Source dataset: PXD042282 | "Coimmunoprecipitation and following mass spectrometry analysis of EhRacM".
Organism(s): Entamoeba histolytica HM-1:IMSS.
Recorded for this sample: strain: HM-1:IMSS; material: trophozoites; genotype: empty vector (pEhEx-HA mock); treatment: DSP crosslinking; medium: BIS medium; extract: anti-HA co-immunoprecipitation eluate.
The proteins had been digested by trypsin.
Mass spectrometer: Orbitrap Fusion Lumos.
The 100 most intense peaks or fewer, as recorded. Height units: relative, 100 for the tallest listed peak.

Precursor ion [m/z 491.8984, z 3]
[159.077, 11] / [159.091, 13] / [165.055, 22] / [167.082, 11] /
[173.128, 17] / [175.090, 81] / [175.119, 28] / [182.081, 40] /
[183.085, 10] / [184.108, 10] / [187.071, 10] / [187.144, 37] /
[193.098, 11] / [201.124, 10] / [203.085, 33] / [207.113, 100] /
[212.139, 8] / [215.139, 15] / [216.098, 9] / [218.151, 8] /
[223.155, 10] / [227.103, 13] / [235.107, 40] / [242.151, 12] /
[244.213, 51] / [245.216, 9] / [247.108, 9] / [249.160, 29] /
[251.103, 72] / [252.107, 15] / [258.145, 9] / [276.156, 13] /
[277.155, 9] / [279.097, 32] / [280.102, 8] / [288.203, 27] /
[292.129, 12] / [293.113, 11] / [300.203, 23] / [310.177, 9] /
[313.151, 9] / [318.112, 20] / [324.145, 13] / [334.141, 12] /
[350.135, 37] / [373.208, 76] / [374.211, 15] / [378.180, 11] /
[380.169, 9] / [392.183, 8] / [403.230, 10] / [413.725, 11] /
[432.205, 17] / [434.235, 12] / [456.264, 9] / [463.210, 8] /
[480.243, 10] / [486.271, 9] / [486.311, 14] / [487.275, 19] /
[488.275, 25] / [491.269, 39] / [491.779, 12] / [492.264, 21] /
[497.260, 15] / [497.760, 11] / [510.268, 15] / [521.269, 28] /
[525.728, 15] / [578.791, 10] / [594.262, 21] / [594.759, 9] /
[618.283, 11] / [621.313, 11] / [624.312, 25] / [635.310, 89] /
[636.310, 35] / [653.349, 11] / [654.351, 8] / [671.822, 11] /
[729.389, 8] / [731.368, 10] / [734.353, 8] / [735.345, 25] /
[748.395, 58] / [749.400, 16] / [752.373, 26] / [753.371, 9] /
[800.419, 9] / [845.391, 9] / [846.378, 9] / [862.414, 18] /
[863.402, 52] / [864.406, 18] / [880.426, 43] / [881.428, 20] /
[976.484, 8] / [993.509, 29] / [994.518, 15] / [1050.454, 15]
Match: MADYLQQNHPEK (prob. 99%)
Formula: C63H96N18O21S | Monoisotopic mass: 1472.6718 Da | Error: +1.1 ppm | Explained intensity: 34% | Cleavages seen: 10 of 11 | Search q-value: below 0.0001 | Protein match: TCTP domain-containing protein (EHI_021360, C4M051) | Position in protein: 97-108 | Order not shown by the fragments: E11-K12
Assignments: y2+ (276.156); y3+ (373.208); y4+ (510.268); y5+ (624.312); y6+ (752.373); y7+ (880.426); y8+ (993.509); y8++ (497.260); y9++ (578.791); y11++ (671.822); b2+ (203.085); b3+ (318.112); b5+ (594.262); y2-H2O+ (258.145); y6-H2O+ (734.353); y6-NH3+ (735.345); y7-H2O+ (862.414); y7-NH3+ (863.402); y7-NH3++ (432.205); y8-NH3+ (976.484); a2+ (175.090); int ADY (350.135); int QNH (380.169); int DYL (392.183); y3+ M+1 (374.211); y8++ M+1 (497.760); y6+ M+1 (753.371); y7-NH3+ M+1 (864.406); y7+ M+1 (881.428); y8+ M+1 (994.518)